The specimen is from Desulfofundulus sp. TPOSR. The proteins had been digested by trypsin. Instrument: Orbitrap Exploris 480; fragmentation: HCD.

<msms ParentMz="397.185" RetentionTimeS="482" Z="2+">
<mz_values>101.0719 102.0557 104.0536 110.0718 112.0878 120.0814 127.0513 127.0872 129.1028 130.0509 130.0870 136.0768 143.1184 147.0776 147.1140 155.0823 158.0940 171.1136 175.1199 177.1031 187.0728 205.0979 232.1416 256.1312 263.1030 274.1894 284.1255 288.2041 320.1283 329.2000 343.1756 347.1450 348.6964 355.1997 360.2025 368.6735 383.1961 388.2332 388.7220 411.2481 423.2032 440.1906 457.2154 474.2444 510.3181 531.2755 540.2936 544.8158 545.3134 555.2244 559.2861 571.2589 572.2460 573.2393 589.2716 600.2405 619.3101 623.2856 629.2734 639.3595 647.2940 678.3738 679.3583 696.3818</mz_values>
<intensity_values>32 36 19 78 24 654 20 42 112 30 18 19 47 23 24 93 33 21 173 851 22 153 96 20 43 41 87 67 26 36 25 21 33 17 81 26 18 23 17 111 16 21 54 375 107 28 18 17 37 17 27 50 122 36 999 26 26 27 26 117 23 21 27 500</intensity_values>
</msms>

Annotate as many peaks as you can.
175.1199 (y1), 232.1416 (y2), 360.2025 (y3), 474.2444 (y4), 589.2716 (y5), 368.6735 (y6++), 205.0979 (b2), 320.1283 (b3), 158.0940 (y1-NH3), 343.1756 (y3-NH3), 457.2154 (y4-NH3), 571.2589 (y5-H2O), 572.2460 (y5-NH3), 177.1031 (a2), 263.1030 (FD internal), 101.0719 (Imm-Q), 112.0878 (Imm-R-NH3), 120.0814 (Imm-F)

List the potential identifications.
GFDNQGR
Match confidence: 0.99
Competing matches: n/a

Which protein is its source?
Polyribonucleotide nucleotidyltransferase (pnp, A0A1M6B5I4, Desulfofundulus thermosubterraneus), residues 695 to 701.

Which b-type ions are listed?
b2 and b3.

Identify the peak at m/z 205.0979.
Ion: b2. m/z: 205.0979. Corresponds to the first 2 residues (GF), charge 1+.